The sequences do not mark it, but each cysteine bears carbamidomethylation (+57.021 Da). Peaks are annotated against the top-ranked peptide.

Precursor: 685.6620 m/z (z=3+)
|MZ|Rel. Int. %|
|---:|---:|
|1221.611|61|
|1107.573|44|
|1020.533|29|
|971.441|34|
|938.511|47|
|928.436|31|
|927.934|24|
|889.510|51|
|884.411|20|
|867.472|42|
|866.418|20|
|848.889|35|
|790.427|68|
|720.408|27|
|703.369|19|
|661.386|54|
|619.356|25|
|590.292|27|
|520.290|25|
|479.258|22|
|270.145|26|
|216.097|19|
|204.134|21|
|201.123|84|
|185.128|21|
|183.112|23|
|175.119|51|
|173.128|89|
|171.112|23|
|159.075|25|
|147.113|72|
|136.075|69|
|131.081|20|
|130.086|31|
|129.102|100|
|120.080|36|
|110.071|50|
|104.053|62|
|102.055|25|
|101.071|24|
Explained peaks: immonium E at 102.055, immonium M at 104.053, y1-H2O at 129.102, y1-NH3 at 130.086, SA-CO internal at 131.081, y1 at 147.113, SA internal at 159.075, a2 at 173.128, b2-H2O at 183.112, b2 at 201.123, b3-H2O at 270.145, y6 at 661.386, y7 at 790.427, y15^2 at 848.889, y16^2 at 884.411, y8 at 889.510, y17^2 at 927.934, y17^2 13C at 928.436, y18^2 at 971.441, y9 at 1020.533, y10 at 1107.573, y11 at 1221.611
Top hit: ISSASDCINSMVEGSELKK (confident)
Modified residues: only the fixed ones; Monoisotopic mass: 2053.9660 Da; Precursor mass error: -0.9 ppm; Share of listed intensity explained: 64%; Bond coverage: 11 of 18; Observed mass: 2053.964 Da

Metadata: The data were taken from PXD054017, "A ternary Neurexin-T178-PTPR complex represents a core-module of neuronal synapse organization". Species listed for the study: Mus musculus and Rattus norvegicus. Brain or neuron membrane fractions solubilized in CL-91, affinity-purified, run briefly on SDS-PAGE, lanes cut in two sections, in-gel trypsin digest; nanoLC C18, acetic acid/acetonitrile gradient, Orbitrap Elite (CID top10) or Q Exactive HF-X (HCD top25), positive mode. Sample conditions: material: brain membrane fraction; treatment: none (input membranes); method: Q Exactive HF-X, HCD top25. The peptides result from digestion with trypsin. For these spectra the fragmentation method was HCD.